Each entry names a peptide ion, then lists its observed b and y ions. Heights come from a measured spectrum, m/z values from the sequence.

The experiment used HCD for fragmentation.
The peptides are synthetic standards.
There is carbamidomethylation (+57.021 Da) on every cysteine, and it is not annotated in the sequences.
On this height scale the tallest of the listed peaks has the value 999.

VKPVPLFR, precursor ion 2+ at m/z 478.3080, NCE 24
228.171;200 "b2"
266.666;10 "y4^2"
364.726;120 "y6^2"
428.774;50 "y7^2"
532.324;120 "y4"
631.393;10 "y5"
728.445;999 "y6"

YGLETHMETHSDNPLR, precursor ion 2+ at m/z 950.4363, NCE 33
175.119;300 "y1"
221.092;160 "b2"
288.203;10 "y2"
334.176;160 "b3"
385.256;260 "y3"
463.219;80 "b4"
499.299;999 "y4"
564.266;50 "b5"
600.277;100 "y10^2"
614.326;100 "y5"
668.807;609 "y11^2"
701.358;519 "y6"
719.331;549 "y12^2"
758.312;50 "b13^2"
783.852;210 "y13^2"
806.838;30 "b14^2"
832.366;230 "b7"
838.417;370 "y7"
840.394;160 "y14^2"
863.380;20 "b15^2"
868.905;180 "y15^2"
939.464;539 "y8"
961.408;190 "b8"
1062.456;90 "b9"
1068.507;689 "y9"
1199.547;909 "y10"
1286.547;30 "b11"
1336.606;460 "y11"
1401.574;200 "b12"
1437.654;260 "y12"
1515.617;90 "b13"
1566.697;70 "y13"
1725.754;30 "b15"

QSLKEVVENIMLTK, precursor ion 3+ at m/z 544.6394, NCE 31
147.113;310 "y1"
216.098;70 "b2"
248.160;519 "y2"
303.188;30 "y5^2"
343.198;60 "b6^2"
361.245;470 "y3"
392.732;40 "b7^2"
457.277;30 "b4"
474.265;80 "y8^2"
492.285;989 "y4"
514.275;80 "b9^2"
570.817;40 "b10^2"
586.320;100 "b5"
605.369;380 "y5"
652.368;110 "y11^2"
685.388;320 "b6"
708.910;60 "y12^2"
719.412;769 "y6"
743.403;20 "b13^2"
752.426;90 "y13^2"
784.456;70 "b7"
848.455;999 "y7"
913.499;50 "b8"
947.523;270 "y8"
1027.542;60 "b9"
1046.591;50 "y9"
1175.634;80 "y10"

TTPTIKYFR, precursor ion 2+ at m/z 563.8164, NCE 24
203.103;100 "b2"
462.769;999 "y7^2"
485.251;20 "y3"
513.293;40 "y8^2"
613.346;40 "y4"
726.430;20 "y5"
827.477;20 "y6"
924.530;180 "y7"

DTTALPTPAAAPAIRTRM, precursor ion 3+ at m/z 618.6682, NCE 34
150.058;10 "y1"
217.082;30 "b2"
318.130;30 "b3"
389.167;90 "b4"
502.251;20 "b5"
529.300;20 "y10^2"
577.827;270 "y11^2"
628.351;50 "y12^2"
676.877;999 "y13^2"
733.419;140 "y14^2"
768.938;60 "y15^2"
819.461;40 "y16^2"
844.482;20 "y7"
1154.646;10 "y11"

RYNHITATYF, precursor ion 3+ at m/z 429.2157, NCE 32
166.086;949 "y1"
286.140;380 "b4^2"
320.172;20 "b2"
329.150;50 "y2"
342.682;290 "b5^2"
393.206;549 "b6^2"
428.725;390 "b7^2"
434.215;110 "b3"
479.249;80 "b8^2"
571.274;999 "b4"
684.358;230 "b5"
785.405;20 "b6"
856.442;50 "b7"
957.490;60 "b8"